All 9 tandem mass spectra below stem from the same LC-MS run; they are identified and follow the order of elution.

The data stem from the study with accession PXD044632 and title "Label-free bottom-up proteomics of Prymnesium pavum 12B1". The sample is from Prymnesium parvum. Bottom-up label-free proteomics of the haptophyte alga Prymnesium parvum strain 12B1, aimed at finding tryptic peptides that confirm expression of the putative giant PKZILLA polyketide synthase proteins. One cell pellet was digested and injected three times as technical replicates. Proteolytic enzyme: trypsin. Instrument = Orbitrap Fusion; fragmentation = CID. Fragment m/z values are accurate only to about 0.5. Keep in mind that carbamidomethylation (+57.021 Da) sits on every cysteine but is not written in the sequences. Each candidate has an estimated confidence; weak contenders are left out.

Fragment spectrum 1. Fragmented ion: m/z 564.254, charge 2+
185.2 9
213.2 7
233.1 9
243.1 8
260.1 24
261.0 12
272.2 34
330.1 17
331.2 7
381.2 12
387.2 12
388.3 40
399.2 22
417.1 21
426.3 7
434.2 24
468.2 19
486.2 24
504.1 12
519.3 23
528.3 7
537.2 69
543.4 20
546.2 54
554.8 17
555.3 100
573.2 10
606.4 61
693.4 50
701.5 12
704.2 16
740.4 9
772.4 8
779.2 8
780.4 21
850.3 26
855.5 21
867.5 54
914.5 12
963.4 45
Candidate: EMSSSSMGAIK (almost certain, 99%)
Precursor neutral mass: 1126.493 Da
Explained peaks:
331.2 → y3
388.3 → y4
519.3 → y5
606.4 → y6
693.4 → y7
780.4 → y8
867.5 → y9
434.2 → y9^2
740.4 → b7
243.1 → b2-18
330.1 → b3-18
417.1 → b4-18
504.1 → b5-18
779.2 → b8-18
850.3 → b9-18
963.4 → b10-18
233.1 → a2
260.1 → y2 or y5^2
555.3 → parent-18^2

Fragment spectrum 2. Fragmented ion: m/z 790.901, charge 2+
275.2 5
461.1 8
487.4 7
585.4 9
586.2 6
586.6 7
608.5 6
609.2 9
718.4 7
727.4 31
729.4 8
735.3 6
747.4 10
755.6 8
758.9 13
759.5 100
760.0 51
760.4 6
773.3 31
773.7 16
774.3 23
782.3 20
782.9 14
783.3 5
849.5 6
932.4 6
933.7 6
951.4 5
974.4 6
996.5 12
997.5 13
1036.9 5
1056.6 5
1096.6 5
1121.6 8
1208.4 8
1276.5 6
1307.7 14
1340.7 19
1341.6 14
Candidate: LKDEVM[Oxidation]QIM[Oxidation]SVQK (highly likely, 90%)
Precursor neutral mass: 1579.787 Da
Explained peaks:
275.2 → y2
461.1 → y4
608.5 → y5
849.5 → y7
996.5 → y8
585.4 → b5
487.4 → b8^2

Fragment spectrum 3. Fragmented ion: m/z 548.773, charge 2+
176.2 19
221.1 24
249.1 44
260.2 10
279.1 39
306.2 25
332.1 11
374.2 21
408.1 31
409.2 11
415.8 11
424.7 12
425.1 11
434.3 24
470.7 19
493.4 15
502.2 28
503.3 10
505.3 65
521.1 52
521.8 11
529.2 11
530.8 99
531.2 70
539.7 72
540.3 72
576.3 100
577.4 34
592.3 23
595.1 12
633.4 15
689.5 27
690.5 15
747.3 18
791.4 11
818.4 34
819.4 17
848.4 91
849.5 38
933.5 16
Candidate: FTTNMQNLK (almost certain, 99%)
Precursor neutral mass: 1095.531 Da
Explained peaks:
260.2 → y2
374.2 → y3
502.2 → y4
633.4 → y5
747.3 → y6
848.4 → y7
424.7 → y7^2
249.1 → b2
595.1 → b5
332.1 → b3-18
933.5 → b8-17
221.1 → a2
539.7 → parent-18^2
503.3 → y4 13C
849.5 → y7 13C

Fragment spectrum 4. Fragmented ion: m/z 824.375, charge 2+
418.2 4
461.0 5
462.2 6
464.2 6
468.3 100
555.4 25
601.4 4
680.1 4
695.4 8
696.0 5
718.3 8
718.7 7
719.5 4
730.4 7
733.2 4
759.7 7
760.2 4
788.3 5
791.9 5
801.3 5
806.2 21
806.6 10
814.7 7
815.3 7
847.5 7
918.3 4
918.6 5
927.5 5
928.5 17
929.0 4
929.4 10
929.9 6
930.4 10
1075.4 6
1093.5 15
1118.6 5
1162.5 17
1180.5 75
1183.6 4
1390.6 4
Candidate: EAEAEAEAEYSPPVR (almost certain, 99%)
Precursor neutral mass: 1646.735 Da
Explained peaks:
468.3 → y4
555.4 → y5
718.3 → y6
847.5 → y7
918.6 → y8
1118.6 → y10
601.4 → b6
730.4 → b7
801.3 → b8
930.4 → b9
1093.5 → b10
1180.5 → b11
1075.4 → b10-18
1162.5 → b11-18

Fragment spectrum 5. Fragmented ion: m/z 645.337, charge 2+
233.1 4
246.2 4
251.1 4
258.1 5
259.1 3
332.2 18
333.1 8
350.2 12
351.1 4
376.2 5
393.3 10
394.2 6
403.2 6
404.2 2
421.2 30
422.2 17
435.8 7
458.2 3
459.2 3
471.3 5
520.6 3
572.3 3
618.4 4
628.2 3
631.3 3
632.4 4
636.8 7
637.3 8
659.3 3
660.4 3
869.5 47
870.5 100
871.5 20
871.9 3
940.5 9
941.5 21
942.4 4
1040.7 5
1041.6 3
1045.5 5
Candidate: YSVAPISNPDVK (almost certain, 99%)
Precursor neutral mass: 1288.659 Da
Explained peaks:
246.2 → y2
458.2 → y4
572.3 → y5
659.3 → y6
869.5 → y8
940.5 → y9
251.1 → b2
350.2 → b3
421.2 → b4
631.3 → b6
233.1 → b2-18
332.2 → b3-18
403.2 → b4-18
393.3 → a4

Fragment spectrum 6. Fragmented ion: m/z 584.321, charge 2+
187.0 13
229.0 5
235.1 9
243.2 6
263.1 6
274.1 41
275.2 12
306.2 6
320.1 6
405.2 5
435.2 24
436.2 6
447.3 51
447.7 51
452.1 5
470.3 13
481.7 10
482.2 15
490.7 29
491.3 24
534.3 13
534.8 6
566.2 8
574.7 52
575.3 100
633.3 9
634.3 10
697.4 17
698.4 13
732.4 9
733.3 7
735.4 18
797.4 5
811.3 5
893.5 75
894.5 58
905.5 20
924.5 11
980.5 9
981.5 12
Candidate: VYGITFPDKK (almost certain, 99%)
Precursor neutral mass: 1166.627 Da
Explained peaks:
275.2 → y2
634.3 → y5
735.4 → y6
905.5 → y8
534.8 → y9^2
263.1 → b2
320.1 → b3
534.3 → b5
893.5 → b8
470.3 → y4-17
235.1 → a2
405.2 → a4
575.3 → parent-18^2

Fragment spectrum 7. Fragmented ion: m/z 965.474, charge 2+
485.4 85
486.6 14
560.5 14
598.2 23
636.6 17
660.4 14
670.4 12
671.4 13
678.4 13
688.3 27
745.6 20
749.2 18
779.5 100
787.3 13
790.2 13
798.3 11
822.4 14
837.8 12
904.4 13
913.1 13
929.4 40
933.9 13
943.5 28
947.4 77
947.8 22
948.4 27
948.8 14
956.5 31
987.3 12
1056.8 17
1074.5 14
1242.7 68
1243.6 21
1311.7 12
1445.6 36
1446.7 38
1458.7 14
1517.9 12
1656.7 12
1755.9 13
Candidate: AIEGTDTPTTSSGNLPGVGR (highly likely, 90%)
Precursor neutral mass: 1928.933 Da
Explained peaks:
485.4 → y5
598.2 → y6
943.5 → y10
1242.7 → y13
1458.7 → y15
688.3 → b7
987.3 → b10
1074.5 → b11
1445.6 → b15
1755.9 → b19
670.4 → b7-18
660.4 → a7
956.5 → parent-18^2
1243.6 → y13 13C
1446.7 → b15 13C

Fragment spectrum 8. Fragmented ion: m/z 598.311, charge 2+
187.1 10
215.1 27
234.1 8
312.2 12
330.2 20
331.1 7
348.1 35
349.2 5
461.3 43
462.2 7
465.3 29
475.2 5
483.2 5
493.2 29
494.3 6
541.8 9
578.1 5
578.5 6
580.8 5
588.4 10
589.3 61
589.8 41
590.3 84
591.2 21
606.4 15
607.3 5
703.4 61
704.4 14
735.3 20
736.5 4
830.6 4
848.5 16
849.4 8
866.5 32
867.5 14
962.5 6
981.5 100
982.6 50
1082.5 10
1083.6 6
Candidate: LTDYLEINSK (almost certain, 99%)
Precursor neutral mass: 1194.607 Da
Explained peaks:
234.1 → y2
348.1 → y3
461.3 → y4
590.3 → y5
703.4 → y6
866.5 → y7
981.5 → y8
1082.5 → y9
541.8 → y9^2
215.1 → b2
330.2 → b3
493.2 → b4
606.4 → b5
735.3 → b6
848.5 → b7
962.5 → b8
312.2 → b3-18
475.2 → b4-18
588.4 → b5-18
830.6 → b7-18
187.1 → a2
465.3 → a4
589.3 → parent-18^2
462.2 → y4 13C
494.3 → b4 13C
591.2 → y5 13C
607.3 → b5 13C
704.4 → y6 13C
736.5 → b6 13C
867.5 → y7 13C
982.6 → y8 13C
1083.6 → y9 13C

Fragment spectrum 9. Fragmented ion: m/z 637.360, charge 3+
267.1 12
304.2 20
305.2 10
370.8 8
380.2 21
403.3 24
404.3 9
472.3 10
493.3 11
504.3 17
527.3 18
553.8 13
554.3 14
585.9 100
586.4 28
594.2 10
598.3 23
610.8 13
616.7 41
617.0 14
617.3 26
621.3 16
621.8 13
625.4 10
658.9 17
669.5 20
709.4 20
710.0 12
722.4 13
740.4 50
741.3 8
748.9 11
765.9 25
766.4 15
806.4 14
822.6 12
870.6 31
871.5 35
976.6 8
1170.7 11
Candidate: AAASLLAAAPPPYVLTVER (almost certain, 99%)
Precursor neutral mass: 1909.058 Da
Explained peaks:
304.2 → y2
403.3 → y3
504.3 → y4
617.3 → y5
976.6 → y8
1170.7 → y10
585.9 → y10^2
621.3 → y11^2
748.9 → y14^2
527.3 → b6
669.5 → b8
740.4 → b9
370.8 → b9^2
722.4 → b9-18
598.3 → b7 or b13^2
404.3 → y3 13C
741.3 → b9 13C